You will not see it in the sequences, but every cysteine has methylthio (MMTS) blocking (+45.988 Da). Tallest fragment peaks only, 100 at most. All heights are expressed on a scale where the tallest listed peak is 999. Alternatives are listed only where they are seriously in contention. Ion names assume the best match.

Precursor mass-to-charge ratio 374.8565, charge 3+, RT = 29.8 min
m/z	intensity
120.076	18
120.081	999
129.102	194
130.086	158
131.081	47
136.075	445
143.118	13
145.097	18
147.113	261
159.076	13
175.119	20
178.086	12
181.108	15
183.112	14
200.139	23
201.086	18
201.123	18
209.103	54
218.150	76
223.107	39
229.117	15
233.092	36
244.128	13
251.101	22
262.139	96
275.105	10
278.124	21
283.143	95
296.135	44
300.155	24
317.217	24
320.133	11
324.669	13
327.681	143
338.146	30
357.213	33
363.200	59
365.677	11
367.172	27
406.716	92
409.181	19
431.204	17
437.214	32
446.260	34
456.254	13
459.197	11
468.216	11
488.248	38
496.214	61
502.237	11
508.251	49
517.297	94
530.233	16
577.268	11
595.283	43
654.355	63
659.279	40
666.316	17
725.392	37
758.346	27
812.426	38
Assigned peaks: 147.113 (y1 +K) | 218.150 (y2 +A) | 317.217 (y3 +V) | 446.260 (y4 +E) | 517.297 (y5 +A) | 654.355 (y6 +H) | 327.681 (y6++) | 725.392 (y7 +A) | 363.200 (y7++) | 812.426 (y8 +S) | 406.716 (y8++) | 488.248 (y9++ +Y) | 129.102 (y1-H2O) | 130.086 (y1-NH3) | 200.139 (y2-H2O) | 201.123 (y2-NH3) | 283.143 (a2) | 131.081 (internal SA-CO) | 159.076 (internal SA) | 181.108 (internal AH-CO) | 201.086 (internal AE) | 209.103 (internal AH) | 223.107 (internal YS-CO) | 229.117 (internal EV) | 233.092 (internal YS-H2O) | 251.101 (internal YS) | 278.124 (internal SAH-H2O) | 296.135 (internal SAH) | 300.155 (internal AEV) | 320.133 (internal HAE-H2O) | 338.146 (internal HAE) | 367.172 (internal SAHA) | 409.181 (internal AHAE) | 437.214 (internal HAEV) | 459.197 (internal YSAH) | 120.081 (imm F) | 136.075 (imm Y)
Assignment: FYSAHAEVAK
Reliability: very high
Next best: none found
Modifications: none
Chemical formula: C52H75N13O15
Monoisotopic mass: 1121.5506 Da
Mass error: -2.6 ppm
Share of listed intensity explained: 85%
Bonds covered: 9 of 9
From protein: SMP-30/Gluconolactonase/LRE-like region domain-containing protein (AXG93_4034s1000, A0A176WNF5)
Position in protein: 12-21
Organism: Marchantia polymorpha
Precursor neutral mass: 1121.548 Da

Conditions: The analysed material came from Marchantia polymorpha. The peptides come from proteins digested with trypsin. Instrument = Orbitrap Exploris 480; fragmentation = HCD.